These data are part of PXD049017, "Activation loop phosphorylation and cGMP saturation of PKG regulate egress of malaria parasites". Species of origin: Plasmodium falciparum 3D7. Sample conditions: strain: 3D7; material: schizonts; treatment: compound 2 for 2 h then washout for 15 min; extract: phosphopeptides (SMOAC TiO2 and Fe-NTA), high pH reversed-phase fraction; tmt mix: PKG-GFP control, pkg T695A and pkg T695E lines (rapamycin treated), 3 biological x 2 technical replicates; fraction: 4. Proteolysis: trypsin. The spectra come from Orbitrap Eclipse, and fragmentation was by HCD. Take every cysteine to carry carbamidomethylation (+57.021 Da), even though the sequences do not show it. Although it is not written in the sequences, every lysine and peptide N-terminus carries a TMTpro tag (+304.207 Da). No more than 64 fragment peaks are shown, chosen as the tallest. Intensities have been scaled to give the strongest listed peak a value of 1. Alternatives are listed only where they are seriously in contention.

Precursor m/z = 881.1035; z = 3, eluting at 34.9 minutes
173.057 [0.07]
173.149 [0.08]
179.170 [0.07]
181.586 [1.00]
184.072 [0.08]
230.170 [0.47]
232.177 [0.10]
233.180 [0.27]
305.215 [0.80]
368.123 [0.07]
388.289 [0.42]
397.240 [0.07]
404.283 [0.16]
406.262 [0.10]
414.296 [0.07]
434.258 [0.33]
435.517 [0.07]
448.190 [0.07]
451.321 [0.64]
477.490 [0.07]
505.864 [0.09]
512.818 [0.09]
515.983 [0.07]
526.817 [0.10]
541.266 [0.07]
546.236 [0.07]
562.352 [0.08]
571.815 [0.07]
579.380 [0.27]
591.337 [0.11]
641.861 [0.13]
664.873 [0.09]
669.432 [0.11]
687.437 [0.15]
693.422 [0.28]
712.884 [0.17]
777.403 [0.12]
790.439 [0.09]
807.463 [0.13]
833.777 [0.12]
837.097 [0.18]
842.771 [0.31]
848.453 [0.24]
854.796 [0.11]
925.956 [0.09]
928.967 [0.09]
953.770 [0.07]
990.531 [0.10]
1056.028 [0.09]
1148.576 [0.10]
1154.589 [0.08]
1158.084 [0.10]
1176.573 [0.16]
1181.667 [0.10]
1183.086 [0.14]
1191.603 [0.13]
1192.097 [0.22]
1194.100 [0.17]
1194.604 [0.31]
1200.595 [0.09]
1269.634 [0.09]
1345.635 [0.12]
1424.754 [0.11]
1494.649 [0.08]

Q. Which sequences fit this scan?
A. EKGEEENES(ph)NNNQK
Estimated confidence: confident, 99%

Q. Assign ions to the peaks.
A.
mz,ion
451.321,y1 +K
579.380,y2 +Q
693.422,y3 +N
807.463,y4 +N
434.258,b1 +E
526.817,b4^2 +KGE
1181.667,b5 +E
591.337,b5^2
1424.754,b7 +EN
712.884,b7^2
777.403,b8^2 +E
562.352,y2-17
790.439,y4-17
990.531,y6-98
925.956,b11-98^2
406.262,a1
848.453,prec-98^3
305.215,tag ion

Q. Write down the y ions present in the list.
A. y1, y2, y3 and y4.

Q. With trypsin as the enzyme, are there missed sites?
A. 1, on the C-terminal side of K2.

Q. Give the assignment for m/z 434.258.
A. The peak at m/z 434.258 is the ion b1, which here means the first residue (E), charge 1+.